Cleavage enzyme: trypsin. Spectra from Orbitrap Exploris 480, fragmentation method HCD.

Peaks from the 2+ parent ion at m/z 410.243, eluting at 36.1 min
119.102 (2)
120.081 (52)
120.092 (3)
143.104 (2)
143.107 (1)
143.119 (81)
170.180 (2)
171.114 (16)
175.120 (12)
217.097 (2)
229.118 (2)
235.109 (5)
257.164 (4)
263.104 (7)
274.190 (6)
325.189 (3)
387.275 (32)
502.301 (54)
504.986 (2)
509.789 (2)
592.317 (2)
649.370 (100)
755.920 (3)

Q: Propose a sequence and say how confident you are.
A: GLFDLVR
Est. probability: 0.99

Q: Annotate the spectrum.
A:
mz,ion
175.120,y1
274.190,y2
387.275,y3
502.301,y4
649.370,y5
325.189,y5^2
171.114,b2
257.164,y2-17
143.119,a2
229.118,internal-DL
235.109,internal-FD-28
263.104,internal-FD
120.081,F immonium

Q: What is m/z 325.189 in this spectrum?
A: m/z 325.189 is identified as y5^2, representing the last 5 residues (FDLVR), charge 2+.

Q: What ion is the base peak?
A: m/z 649.370 = y5; the last 5 residues (FDLVR), charge 1+.

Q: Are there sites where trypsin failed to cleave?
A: None were missed.

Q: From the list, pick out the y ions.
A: y1, y2, y3, y4 and y5.